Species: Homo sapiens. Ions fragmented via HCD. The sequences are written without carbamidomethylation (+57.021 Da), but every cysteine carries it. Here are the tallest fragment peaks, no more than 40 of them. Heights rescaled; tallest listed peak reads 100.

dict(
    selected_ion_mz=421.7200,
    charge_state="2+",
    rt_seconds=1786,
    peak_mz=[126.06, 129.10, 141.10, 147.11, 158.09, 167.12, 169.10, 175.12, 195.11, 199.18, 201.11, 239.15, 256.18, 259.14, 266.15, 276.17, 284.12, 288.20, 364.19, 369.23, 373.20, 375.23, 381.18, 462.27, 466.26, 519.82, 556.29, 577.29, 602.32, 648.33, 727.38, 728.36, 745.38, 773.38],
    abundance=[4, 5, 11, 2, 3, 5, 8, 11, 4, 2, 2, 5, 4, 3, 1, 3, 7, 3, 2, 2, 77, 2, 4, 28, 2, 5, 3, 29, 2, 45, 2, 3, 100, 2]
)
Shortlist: {"PPADSVTR": "very likely"}
Modified residues: none
Mass error: -4.7 ppm
Matched intensity: 89%
Bond coverage: 7 of 7
From protein: Amyloid beta precursor protein binding family B member 2 (APBB2, Q92870)
Residues: 724-731
Precursor neutral mass: 841.425 Da
Order not fixed by the main ion series: none
Assignments:
mz,ion
141.10,int PA-CO
158.09,y1-NH3
167.12,a2
169.10,int PA
175.12,y1
195.11,b2
259.14,y2-NH3
266.15,b3
276.17,y2
284.12,int PAD
364.19,y7-H2O++
373.20,y7++
375.23,y3
381.18,b4
462.27,y4
577.29,y5
648.33,y6
727.38,y7-H2O
728.36,y7-NH3
745.38,y7